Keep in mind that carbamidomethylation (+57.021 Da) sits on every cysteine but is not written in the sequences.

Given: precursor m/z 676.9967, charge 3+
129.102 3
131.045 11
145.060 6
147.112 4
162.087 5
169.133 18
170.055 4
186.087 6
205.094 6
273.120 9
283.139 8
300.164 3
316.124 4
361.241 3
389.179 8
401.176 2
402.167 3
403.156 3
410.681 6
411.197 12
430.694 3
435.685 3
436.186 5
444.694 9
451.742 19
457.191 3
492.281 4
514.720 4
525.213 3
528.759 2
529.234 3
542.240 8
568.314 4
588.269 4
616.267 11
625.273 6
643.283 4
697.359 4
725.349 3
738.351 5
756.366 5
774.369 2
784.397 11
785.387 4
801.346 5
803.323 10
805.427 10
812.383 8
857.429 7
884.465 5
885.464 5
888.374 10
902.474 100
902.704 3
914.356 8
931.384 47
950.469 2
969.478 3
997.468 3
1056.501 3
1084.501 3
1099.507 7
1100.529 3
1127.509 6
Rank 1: (carb)-SGQSEDRQPVPGQQMTLK, probability 85%
Precursor error: -0.6 ppm; Explained intensity: 64%; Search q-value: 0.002; Source protein: Complement C3 (C3, P01024); Taxon: Homo sapiens; Precursor neutral mass: 2027.968 Da; Residues the ladder does not order: G2-Q3, E5-R7, G12-Q14, T16-L17
Annotation:
129.102 3 y1-H2O
131.045 11 b1
145.060 6 none
147.112 4 y1
162.087 5 none
169.133 18 none
170.055 4 b2-H2O
186.087 6 int GQ
205.094 6 none
273.120 9 int GQS
283.139 8 int PGQ
300.164 3 none
316.124 4 b3
361.241 3 y3
389.179 8 none
401.176 2 int EDR
402.167 3 b7²⁺
403.156 3 b4
410.681 6 none
411.197 12 int PGQQ
430.694 3 none
435.685 3 none
436.186 5 none
444.694 9 none
451.742 19 y8²⁺
457.191 3 b8-H2O²⁺
492.281 4 y4
514.720 4 b9²⁺
525.213 3 none
528.759 2 none
529.234 3 int EDRQ
542.240 8 int PGQQM
568.314 4 none
588.269 4 none
616.267 11 none
625.273 6 none
643.283 4 int PGQQMT
697.359 4 none
725.349 3 none
738.351 5 none
756.366 5 none
774.369 2 none
784.397 11 none
785.387 4 none
801.346 5 none
803.323 10 b7
805.427 10 y7
812.383 8 none
857.429 7 y15²⁺
884.465 5 y8-H2O
885.464 5 y8-H2O+i
888.374 10 none
902.474 100 y8
902.704 3 none
914.356 8 b8-NH3
931.384 47 b8
950.469 2 none
969.478 3 none
997.468 3 none
1056.501 3 none
1084.501 3 none
1099.507 7 a10
1100.529 3 none
1127.509 6 b10

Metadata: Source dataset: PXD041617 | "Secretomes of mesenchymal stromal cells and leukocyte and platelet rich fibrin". The sample was prepared from Homo sapiens. The sample: material: L-PRF conditioned medium; extract: conditioned medium, 3 kDa ultrafiltration. Cleaved with trypsin. Fragment spectra were generated by HCD and measured on LTQ Orbitrap Elite.